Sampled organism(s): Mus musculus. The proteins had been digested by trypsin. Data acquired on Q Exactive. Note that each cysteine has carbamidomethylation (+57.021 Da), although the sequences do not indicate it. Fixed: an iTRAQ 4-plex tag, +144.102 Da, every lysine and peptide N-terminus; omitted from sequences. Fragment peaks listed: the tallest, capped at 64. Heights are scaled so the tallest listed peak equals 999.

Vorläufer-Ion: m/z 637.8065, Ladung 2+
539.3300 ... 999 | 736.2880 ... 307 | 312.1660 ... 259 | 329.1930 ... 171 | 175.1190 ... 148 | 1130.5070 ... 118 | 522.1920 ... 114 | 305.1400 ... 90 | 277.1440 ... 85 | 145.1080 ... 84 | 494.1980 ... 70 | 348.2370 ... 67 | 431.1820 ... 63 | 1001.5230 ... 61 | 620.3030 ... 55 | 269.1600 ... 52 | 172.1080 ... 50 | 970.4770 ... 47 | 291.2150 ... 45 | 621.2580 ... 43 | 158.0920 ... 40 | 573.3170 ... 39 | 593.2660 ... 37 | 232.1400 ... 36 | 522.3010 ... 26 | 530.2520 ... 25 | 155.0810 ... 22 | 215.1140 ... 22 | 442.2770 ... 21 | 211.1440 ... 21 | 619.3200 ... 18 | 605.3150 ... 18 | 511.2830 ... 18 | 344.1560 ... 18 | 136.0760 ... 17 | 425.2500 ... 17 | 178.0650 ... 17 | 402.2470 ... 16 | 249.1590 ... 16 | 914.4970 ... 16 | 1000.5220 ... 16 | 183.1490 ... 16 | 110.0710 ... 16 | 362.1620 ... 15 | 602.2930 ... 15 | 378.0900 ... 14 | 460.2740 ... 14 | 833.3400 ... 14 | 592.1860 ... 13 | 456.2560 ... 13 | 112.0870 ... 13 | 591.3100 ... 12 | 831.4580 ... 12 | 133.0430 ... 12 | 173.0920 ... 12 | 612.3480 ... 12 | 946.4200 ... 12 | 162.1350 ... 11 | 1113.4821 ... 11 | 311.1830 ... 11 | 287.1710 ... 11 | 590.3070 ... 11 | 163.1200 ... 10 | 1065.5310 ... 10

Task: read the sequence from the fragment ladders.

With a charge of 2+, the precursor at m/z 637.8065 amounts to 1273.598 Da as a neutral molecule.

y ladder (C-terminus first), start = water + proton (19.018):
y1 175.1190: +156.1012 = R
y2 232.1400: +57.0210 = G
y3 329.1930: +97.0530 = P
y4 442.2770: +113.0840 = L/I
y5 539.3300: +97.0530 = P
y? 970.4770: +431.1470 = an unread stretch
Gap between the last y ion and the whole peptide (MH+): 304.13 = C(+57.02) with the terminal +144.10

b ladder as read from the N-terminus, with a proton (1.007) as the base:
b1 305.1400: +304.1327 = C(+57.02) with the terminal +144.10
b2 362.1620: +57.0220 = G
b3 522.1920: +160.0300 = C(+57.02)
b4 621.2580: +99.0660 = V
b5 736.2880: +115.0300 = D
b6 833.3400: +97.0520 = P
b7 946.4200: +113.0800 = L/I
Difference between MH+ less water and the last b ion: 310.18 = an unread stretch

Calculated mass 1273.603 Da; matched peptide CGCVDPLPGR. These steps cannot tell L from I.

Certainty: 0.99
Fragment ions: y1+ at 175.1190; y2+ at 232.1400; y3+ at 329.1930; y4+ at 442.2770; y5+ at 539.3300; y9+ at 970.4770; b1+ at 305.1400; b2+ at 362.1620; b3+ at 522.1920; b4+ at 621.2580; b5+ at 736.2880; b6+ at 833.3400; b7+ at 946.4200; y1-NH3+ at 158.0920; y2-NH3+ at 215.1140; y3-H2O+ at 311.1830; y3-NH3+ at 312.1660; y4-NH3+ at 425.2500; y5-NH3+ at 522.3010; a1+ at 277.1440; a3+ at 494.1980; a4+ at 593.2660; PG internal at 155.0810; PL-CO internal at 183.1490; PL internal at 211.1440; imm R-NH3 at 112.0870; imm C(cam) at 133.0430; whole tag at 145.1080